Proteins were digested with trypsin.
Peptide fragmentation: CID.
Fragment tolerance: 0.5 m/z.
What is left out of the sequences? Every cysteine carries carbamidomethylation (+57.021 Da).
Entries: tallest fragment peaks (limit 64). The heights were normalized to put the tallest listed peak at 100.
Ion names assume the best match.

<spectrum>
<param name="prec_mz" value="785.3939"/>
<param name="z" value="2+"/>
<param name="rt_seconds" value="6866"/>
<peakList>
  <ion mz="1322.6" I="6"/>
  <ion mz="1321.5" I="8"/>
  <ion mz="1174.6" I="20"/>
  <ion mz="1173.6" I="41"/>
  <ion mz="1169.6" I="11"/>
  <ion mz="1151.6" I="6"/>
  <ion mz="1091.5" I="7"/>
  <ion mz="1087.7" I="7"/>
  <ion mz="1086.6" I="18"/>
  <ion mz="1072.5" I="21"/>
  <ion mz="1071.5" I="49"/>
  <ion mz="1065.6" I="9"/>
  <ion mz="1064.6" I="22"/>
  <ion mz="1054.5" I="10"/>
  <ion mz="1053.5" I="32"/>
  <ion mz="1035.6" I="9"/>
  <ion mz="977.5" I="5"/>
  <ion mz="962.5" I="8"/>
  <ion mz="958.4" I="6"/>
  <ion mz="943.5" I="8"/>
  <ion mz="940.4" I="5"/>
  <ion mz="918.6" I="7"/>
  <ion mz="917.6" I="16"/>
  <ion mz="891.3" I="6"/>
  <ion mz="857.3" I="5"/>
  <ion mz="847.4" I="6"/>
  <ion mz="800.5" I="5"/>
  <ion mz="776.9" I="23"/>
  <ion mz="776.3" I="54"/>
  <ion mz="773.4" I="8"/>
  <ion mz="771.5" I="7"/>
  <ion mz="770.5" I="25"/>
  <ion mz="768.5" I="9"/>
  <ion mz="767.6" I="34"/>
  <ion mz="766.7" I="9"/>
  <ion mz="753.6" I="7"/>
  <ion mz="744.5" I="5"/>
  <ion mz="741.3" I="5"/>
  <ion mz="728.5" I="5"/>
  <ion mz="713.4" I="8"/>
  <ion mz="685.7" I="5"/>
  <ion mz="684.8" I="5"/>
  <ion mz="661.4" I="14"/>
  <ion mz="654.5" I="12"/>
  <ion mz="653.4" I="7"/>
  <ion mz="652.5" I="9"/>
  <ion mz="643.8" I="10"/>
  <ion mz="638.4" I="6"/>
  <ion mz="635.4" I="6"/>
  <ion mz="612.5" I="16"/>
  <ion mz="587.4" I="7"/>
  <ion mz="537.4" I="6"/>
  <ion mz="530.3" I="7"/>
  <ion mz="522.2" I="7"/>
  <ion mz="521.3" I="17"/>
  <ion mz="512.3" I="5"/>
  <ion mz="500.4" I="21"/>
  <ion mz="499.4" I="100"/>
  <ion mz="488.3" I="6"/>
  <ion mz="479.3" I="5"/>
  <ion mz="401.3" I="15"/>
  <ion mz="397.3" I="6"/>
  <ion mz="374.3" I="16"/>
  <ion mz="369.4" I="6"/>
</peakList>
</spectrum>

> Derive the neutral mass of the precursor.
Result 1568.773 Da; calc: (m/z − 1.00728) × 2.

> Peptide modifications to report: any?
Yes, it has oxidation on M6.

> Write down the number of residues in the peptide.
The peptide has 14 residues.

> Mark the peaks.
499.4 y4; 612.5 y5; 713.4 y6; 770.5 y7; 917.6 y8; 1064.6 y9; 654.5 y12 2+; 653.4 b6; 800.5 b7; 857.3 b8; 958.4 b9; 1071.5 b10; 753.6 y7-NH3; 488.3 b5-H2O; 635.4 b6-H2O; 940.4 b9-H2O; 1053.5 b10-H2O; 1151.6 b11-NH3; 776.3 parent-H2O 2+; 500.4 y4 isotope; 771.5 y7 isotope; 918.6 y8 isotope; 1054.5 b10-H2O isotope; 1065.6 y9 isotope; 1072.5 b10 isotope

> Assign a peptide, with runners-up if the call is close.
DFGSVM(+15.99)FGTLPVQR
Confidence in the match: very likely, 90%

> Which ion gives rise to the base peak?
Peak m/z 499.4 -> y4: the last 4 residues (PVQR), charge 1+.

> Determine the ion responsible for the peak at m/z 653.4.
m/z 653.4 is assigned as b6, that is, the first 6 residues (DFGSVM), charge 1+.